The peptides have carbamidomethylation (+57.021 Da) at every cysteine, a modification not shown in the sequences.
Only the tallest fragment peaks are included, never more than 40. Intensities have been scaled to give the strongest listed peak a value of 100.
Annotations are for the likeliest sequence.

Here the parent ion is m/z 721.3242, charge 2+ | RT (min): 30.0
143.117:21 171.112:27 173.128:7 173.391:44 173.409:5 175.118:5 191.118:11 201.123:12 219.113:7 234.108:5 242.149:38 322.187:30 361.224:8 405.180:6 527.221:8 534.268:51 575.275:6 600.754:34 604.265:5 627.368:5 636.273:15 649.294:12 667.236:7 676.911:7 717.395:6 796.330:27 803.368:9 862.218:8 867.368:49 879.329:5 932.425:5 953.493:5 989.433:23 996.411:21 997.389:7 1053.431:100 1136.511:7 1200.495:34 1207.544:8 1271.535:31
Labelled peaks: 175.118: y(1) | 322.187: y(2) | 534.268: y(4) | 649.294: y(5) | 796.330: y(6) | 867.368: y(7) | 996.411: y(8) | 1053.431: y(9) | 527.221: y(9)++ | 1200.495: y(10) | 600.754: y(10)++ | 1271.535: y(11) | 636.273: y(11)++ | 171.112: b(2) | 242.149: b(3) | 803.368: y(7)-CH4SO | 989.433: y(9)-CH4SO | 1207.544: y(11)-CH4SO | 143.117: a(2) | 191.118: AF-CO internal | 219.113: AF internal | 405.180: AFGE internal
Peptide call: AVAFGEAM(ox)DPDFR
Confidence in the match: almost certain
Other candidates: none found
Share of listed intensity explained: 79%
Backbone bonds with an ion: 10 of 12
From protein: Serine hydroxymethyltransferase (glyA, A0A0D8FYN4)
Protein's organism: Ferrimicrobium acidiphilum

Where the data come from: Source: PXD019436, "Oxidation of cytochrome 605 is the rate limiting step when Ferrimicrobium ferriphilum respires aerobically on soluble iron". Taxon: Ferrimicrobium acidiphilum DSM 19497. Enzyme: trypsin. Acquisition details: instrument Orbitrap Fusion, fragmentation HCD.